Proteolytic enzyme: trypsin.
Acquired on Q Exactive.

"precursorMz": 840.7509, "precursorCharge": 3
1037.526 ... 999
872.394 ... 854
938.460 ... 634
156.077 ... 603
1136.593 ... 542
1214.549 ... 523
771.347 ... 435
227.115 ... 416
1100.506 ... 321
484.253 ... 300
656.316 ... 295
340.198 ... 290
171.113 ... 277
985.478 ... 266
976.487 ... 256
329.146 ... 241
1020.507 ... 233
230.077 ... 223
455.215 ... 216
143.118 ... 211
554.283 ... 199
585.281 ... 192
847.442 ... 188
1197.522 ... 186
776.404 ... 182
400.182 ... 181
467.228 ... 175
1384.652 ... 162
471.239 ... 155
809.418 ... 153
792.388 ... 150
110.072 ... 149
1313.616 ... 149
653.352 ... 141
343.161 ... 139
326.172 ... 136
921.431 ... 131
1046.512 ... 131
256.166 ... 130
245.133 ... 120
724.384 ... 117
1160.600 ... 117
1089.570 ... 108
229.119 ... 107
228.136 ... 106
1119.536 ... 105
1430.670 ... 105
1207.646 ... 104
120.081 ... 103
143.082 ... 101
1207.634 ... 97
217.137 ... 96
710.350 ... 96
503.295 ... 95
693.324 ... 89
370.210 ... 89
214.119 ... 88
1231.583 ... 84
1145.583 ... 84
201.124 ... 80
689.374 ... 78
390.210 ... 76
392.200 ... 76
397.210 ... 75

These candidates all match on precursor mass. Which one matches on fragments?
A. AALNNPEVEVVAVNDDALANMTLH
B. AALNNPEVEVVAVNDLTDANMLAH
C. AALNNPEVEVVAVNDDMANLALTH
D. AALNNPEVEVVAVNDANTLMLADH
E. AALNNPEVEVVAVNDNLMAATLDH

B, i.e. AALNNPEVEVVAVNDLTDANMLAH. Counting the matched b and y ions gives 16 for A, 23 for B, 16 for C, 16 for D and 16 for E.

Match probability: 0.99
Annotated peaks: y1 (156.077), y2 (227.115), y3 (340.198), y4 (471.239), y5 (585.281), y6 (656.316), y7 (771.347), y8 (872.394), y9 (985.478), y10 (1100.506), y11 (1214.549), y12 (1313.616), y13 (1384.652), b2 (143.082), b3 (256.166), b4 (370.210), b5 (484.253), b7 (710.350), b8 (809.418), b9 (938.460), b10 (1037.526), b11 (1136.593), b12 (1207.634), y11-NH3 (1197.522), b5-NH3 (467.228), b7-NH3 (693.324), b8-NH3 (792.388), b9-NH3 (921.431), b10-NH3 (1020.507), internal VA-CO (143.118), internal VA (171.113), internal EV-CO (201.124), internal VN (214.119), internal ML-CO (217.137), internal LN (228.136), internal EV (229.119), internal ND (230.077), internal ML (245.133), internal PEV (326.172), internal VND (329.146), internal NDL (343.161), internal AVND (400.182), internal PEVE (455.215), internal PEVEV (554.283), internal PEVEVV (653.352), Imm-H (110.072)